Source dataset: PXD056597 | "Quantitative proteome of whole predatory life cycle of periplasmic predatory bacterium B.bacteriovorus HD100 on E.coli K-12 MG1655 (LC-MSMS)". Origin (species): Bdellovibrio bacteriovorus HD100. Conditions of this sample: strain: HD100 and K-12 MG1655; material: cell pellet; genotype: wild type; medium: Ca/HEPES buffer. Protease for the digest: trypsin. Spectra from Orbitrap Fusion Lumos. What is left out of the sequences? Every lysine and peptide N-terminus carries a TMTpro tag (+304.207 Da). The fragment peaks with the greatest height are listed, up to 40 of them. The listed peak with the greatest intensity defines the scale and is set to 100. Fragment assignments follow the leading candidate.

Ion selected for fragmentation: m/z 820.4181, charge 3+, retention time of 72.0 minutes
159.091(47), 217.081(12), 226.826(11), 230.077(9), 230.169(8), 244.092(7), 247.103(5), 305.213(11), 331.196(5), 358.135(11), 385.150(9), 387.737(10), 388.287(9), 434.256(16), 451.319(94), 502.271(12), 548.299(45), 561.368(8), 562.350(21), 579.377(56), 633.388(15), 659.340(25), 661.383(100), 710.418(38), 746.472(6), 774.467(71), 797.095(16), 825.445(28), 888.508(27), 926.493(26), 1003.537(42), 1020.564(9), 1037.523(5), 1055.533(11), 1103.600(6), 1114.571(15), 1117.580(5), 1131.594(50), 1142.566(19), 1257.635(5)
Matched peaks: 451.32 = y1 +K; 579.38 = y2 +Q; 710.42 = y3 +M; 825.45 = y4 +D; 926.49 = y5 +T; 1055.53 = y6 +E; 1142.57 = y7 +S; 434.26 = b1 +E; 548.30 = b2 +N; 661.38 = b3 +L; 774.47 = b4 +L; 888.51 = b5 +N; 1003.54 = b6 +D; 1131.59 = b7 +Q; 561.37 = y2-H2O; 562.35 = y2-NH3; 1037.52 = y6-H2O; 1114.57 = b7-NH3; 633.39 = a3; 746.47 = a4; 1103.60 = a7; 217.08 = internal SE; 230.08 = internal ND; 244.09 = internal DQ; 358.14 = internal NDQ; 159.09 = immonium W; 305.21 = whole tag
Proposed peptide: ENLLNDQWSETDMQK [almost certain]
Modified residues: only the fixed ones | Formula: C93[13C]14H169N23[15N]4O36S | Calculated mass: 2458.2295 Da | Mass error: +1.2 ppm | Explained intensity: 86% | Cleavages seen: 14 of 14 | Protein match: Penicillin-binding protein activator LpoB (Bd0220, Q6MR79) | Organism: Bdellovibrio bacteriovorus | Neutral mass: 2458.232 Da | Stretches of unproven order: none